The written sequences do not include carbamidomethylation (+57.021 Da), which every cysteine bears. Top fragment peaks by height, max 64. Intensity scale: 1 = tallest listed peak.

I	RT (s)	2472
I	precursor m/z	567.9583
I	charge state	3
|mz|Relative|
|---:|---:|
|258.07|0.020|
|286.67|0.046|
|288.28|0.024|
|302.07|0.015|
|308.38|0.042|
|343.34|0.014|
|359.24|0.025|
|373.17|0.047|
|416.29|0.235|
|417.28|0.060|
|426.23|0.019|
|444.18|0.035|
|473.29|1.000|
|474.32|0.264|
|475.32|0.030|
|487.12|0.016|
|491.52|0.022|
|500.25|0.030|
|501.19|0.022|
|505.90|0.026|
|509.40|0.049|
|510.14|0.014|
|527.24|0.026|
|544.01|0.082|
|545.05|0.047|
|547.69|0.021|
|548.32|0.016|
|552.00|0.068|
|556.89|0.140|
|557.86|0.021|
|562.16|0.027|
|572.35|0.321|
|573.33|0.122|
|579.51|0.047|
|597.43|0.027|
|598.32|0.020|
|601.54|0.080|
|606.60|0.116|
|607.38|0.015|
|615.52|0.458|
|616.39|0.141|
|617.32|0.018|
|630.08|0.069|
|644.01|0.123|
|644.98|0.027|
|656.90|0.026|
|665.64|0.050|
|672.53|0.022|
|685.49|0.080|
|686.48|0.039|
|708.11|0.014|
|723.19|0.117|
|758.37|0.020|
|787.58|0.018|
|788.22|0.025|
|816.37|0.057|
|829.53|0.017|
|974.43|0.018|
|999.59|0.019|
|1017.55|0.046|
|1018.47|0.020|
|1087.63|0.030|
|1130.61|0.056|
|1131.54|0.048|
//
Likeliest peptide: AGEDATFHSTLVGGALR (confident, 99%)
Modifications: none | Precursor mass error: +2.9 ppm | Protein match: Trigger factor (tig, U1FFQ4) | Protein positions: 208-224 | Species: Cutibacterium granulosum | Precursor neutral mass: 1700.853 Da
Assigned peaks: y2 (288.28); y3 (359.24); y4 (416.29); y5 (473.29); y6 (572.35); y6 2+ (286.67); y7 (685.49); y10 2+ (505.90); y11 2+ (579.51); y12 2+ (630.08); y13 2+ (665.64); y14 2+ (723.19); b3 (258.07); b4 (373.17); b5 (444.18); b10 (1017.55); b10 2+ (509.40); b11 (1130.61); b12 2+ (615.52); b13 2+ (644.01); b14 2+ (672.53); b6-H2O (527.24); b10-H2O 2+ (500.25); b11-H2O 2+ (556.89); b12-H2O 2+ (606.60); y4 isotope (417.28); y5 isotope (474.32); y6 isotope (573.33); y7 isotope (686.48); b10 isotope (1018.47); b11 isotope (1131.54)

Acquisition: The sample derives from Cutibacterium granulosum DSM 20700. Cleavage enzyme: trypsin. Setup: Orbitrap Fusion Lumos, CID. The fragment scans are low resolution (about ±0.5 m/z).